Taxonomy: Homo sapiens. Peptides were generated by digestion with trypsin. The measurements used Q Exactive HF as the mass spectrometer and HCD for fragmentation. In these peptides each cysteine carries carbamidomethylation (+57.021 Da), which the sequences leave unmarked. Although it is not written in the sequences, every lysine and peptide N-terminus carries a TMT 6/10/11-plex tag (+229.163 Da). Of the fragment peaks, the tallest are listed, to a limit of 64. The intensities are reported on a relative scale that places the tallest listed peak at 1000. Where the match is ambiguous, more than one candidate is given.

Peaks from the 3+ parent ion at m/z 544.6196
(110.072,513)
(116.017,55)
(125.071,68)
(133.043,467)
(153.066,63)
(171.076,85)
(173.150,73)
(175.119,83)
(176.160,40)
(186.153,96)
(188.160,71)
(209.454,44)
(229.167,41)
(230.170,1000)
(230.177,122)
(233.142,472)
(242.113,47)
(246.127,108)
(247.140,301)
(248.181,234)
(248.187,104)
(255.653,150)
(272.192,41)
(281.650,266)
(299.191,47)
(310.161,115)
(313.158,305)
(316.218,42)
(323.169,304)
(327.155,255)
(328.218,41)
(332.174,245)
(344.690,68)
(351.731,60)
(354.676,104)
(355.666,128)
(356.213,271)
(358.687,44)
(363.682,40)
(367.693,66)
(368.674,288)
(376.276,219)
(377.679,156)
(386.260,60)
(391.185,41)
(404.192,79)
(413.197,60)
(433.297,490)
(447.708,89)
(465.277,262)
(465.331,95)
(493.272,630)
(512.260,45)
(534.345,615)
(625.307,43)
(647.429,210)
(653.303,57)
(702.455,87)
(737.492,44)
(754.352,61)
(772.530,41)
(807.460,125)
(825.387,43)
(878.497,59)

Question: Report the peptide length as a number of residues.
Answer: Residue count: 11.

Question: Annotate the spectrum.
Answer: 376.28 -> y1+, 433.30 -> y2+, 534.35 -> y3+, 647.43 -> y4+, 807.46 -> y5+, 878.50 -> y6+, 299.19 -> b1+, 356.21 -> b2+, 493.27 -> b3+, 247.14 -> b3++, 653.30 -> b4+, 327.16 -> b4++, 754.35 -> b5+, 377.68 -> b5++, 825.39 -> b6+, 413.20 -> b6++, 368.67 -> b5-H2O++, 404.19 -> b6-H2O++, 328.22 -> a2+, 465.28 -> a3+, 625.31 -> a4+, 110.07 -> immonium H, 133.04 -> immonium C(cam), 230.17 -> intact tag

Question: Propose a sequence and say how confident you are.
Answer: S[Dehydrated]GHCTACLTGK
Match confidence: 90%

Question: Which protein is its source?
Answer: Amidophosphoribosyltransferase (PPAT, Q06203), residues 500 to 510.

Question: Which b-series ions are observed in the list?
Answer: b1, b2, b3, b4, b5 and b6.

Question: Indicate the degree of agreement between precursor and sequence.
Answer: We calculate m/z 544.6181, so the error is +2.7 ppm.